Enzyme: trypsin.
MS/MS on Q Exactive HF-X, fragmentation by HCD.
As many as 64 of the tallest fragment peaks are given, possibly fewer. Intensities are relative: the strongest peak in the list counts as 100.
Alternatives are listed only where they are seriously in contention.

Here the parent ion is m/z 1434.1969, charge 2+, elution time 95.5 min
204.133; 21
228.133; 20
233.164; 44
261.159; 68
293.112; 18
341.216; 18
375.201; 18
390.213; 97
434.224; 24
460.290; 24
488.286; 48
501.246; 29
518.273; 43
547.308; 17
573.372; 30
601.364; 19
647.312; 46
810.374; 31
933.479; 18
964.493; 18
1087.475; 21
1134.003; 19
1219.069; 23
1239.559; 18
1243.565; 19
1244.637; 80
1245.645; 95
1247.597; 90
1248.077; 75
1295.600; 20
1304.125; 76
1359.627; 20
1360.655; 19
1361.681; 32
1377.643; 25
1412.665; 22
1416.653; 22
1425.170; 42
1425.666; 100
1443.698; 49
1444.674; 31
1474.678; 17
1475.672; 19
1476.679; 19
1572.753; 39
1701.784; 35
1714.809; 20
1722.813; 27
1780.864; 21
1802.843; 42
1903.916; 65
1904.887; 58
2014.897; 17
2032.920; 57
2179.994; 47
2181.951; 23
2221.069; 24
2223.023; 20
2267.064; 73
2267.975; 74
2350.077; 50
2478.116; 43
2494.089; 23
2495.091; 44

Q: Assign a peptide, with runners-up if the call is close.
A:
  LFIGGLSFETTEESLRNYYEQWGK (prob. 0.99)

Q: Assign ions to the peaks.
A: y2 (204.133), int IGG (228.133), a2 (233.164), b2 (261.159), int YE (293.112), int IGGL (341.216), int FIGG (375.201), y3 (390.213), a5 (460.290), b5 (488.286), y4-NH3 (501.246), y4 (518.273), a6 (573.372), b6 (601.364), y5 (647.312), y6 (810.374), y8 (1087.475), y18++ (1134.003), y20++ (1219.069), y9 (1243.565), y21++ (1247.597), y22-NH3++ (1295.600), y22++ (1304.125), y23++ (1377.643), prec-H2O++ (1425.170), prec-NH3++ (1425.666), y11 (1443.698), y12 (1572.753), y13 (1701.784), y14 (1802.843), y15 (1903.916), y16-H2O (2014.897), y16 (2032.920), y17 (2179.994), b19 (2221.069), y18 (2267.064)

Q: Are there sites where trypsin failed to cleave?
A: Uncut after R16; total 1.

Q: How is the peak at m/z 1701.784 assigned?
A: The signal at m/z 1701.784 corresponds to y13, namely the last 13 residues (EESLRNYYEQWGK), charge 1+.

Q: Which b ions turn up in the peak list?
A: b2, b5, b6 and b19.

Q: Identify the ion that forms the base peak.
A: Identity of m/z 1425.666: prec-NH3++ - the whole peptide after loss of ammonia.